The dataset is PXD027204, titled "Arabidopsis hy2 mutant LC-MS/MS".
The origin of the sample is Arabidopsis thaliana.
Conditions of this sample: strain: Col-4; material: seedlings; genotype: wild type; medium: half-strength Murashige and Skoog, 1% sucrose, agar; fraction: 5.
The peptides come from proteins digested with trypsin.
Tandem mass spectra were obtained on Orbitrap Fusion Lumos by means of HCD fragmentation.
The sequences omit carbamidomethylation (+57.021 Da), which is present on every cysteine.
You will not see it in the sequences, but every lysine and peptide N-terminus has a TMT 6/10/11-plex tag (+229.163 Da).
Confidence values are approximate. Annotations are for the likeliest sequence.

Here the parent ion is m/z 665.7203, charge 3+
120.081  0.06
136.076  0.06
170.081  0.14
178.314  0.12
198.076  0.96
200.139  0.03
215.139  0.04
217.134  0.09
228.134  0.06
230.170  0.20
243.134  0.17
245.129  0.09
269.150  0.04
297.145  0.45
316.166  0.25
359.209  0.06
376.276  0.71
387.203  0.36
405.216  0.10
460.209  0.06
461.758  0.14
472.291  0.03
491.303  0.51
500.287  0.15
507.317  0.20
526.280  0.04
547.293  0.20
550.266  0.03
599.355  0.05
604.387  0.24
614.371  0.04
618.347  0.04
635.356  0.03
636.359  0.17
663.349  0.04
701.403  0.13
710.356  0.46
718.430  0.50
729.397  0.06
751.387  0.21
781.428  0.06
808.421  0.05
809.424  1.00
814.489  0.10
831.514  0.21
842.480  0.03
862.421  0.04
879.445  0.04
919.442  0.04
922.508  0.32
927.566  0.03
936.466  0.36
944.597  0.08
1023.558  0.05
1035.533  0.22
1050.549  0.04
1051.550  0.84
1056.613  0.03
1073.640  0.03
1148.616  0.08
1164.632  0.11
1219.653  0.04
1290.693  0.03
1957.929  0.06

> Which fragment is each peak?
y1 +K = 376.276, y2 +D = 491.303, y3 +L = 604.387, y4 +N = 718.430, y5 +L = 831.514, y6 +I = 944.597, y7 +E = 1073.640, b3 +TTD = 547.293, b4 +Y = 710.356, b5 +V = 809.424, b6 +L = 922.508, b7 +E = 1051.550, b8 +I = 1164.632, y4-NH3 = 701.403, y5-NH3 = 814.489, y6-NH3 = 927.566, y7-NH3 = 1056.613, a5 = 781.428, a7 = 1023.558, int(LN-CO) = 200.139, int(LE-CO) = 215.139, int(LN) = 228.134, int(LE) = 243.134, imm(Y) = 136.076, whole tag = 230.170

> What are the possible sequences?
  TTDYVLEILNLDK (prob. 0.99)